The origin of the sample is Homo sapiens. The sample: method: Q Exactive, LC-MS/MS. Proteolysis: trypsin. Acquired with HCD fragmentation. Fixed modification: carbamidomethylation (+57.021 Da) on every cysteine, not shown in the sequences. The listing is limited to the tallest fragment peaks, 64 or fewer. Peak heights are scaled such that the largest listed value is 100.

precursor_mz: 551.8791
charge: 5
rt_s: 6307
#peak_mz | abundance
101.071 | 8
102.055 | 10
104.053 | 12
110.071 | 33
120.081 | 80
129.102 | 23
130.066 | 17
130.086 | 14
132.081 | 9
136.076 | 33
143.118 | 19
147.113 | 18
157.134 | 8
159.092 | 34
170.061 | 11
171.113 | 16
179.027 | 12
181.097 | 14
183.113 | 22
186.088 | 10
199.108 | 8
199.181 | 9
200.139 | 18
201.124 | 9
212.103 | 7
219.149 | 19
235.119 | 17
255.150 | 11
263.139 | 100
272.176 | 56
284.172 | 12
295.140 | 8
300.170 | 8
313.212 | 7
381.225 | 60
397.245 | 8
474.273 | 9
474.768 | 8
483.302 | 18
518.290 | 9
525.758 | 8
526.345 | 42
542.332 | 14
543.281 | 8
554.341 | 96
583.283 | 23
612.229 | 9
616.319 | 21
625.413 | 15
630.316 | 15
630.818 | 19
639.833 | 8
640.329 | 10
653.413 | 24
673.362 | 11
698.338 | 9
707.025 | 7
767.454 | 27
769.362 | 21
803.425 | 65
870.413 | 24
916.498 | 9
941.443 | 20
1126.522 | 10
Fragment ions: y(1)+ (147.113), y(2)+ (284.172), y(3)+ (381.225), y(5)+ (583.283), y(6)+ (769.362), y(7)+ (870.413), y(8)+ (941.443), y(10)+ (1126.522), b(4)+ (483.302), b(5)+ (554.341), b(6)+ (653.413), b(7)+ (767.454), y(1)-H2O+ (129.102), y(1)-NH3+ (130.086), b(9)-H2O++ (474.273), b(9)-NH3++ (474.768), a(5)+ (526.345), a(6)+ (625.413), internal PTVV (397.245), imm(Q) (101.071), imm(M) (104.053), imm(H) (110.071), imm(W) (159.092)
Candidate sequences:
1) IRVNAVNPTVVM[Oxidation]TSMGQATWSDPHK [50%]
2) IRVNAVNPTVVMTSM[Oxidation]GQATWSDPHK [50%]
Positional isomers that this scan does not fully resolve.